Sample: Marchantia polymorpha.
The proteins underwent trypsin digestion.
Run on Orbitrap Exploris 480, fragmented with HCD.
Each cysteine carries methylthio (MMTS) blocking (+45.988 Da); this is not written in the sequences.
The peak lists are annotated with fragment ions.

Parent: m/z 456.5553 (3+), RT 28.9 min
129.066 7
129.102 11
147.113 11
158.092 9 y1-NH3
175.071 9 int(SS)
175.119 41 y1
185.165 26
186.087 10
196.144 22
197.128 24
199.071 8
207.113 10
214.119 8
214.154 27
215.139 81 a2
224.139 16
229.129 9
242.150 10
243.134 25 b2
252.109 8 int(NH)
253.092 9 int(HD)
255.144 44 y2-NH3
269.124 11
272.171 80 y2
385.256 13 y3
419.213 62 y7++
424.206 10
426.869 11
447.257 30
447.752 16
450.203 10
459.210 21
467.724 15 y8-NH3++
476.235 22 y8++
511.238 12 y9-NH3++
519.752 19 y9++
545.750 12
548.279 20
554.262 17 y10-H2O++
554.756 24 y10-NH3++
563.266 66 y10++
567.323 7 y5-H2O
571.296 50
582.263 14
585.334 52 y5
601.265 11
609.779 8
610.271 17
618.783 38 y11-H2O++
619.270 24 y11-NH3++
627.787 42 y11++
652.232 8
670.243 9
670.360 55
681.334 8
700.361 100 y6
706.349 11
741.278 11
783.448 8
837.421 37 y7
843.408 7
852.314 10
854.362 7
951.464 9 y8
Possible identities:
#1 IESSNHDEAIPR	confident
Calculated monoisotopic mass: 1366.6477 Da; Explained intensity: 60%; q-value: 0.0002; Protein's organism: Marchantia polymorpha; Cleavage: one end was not made by the enzyme; Residues whose order the peaks leave open: E8-A9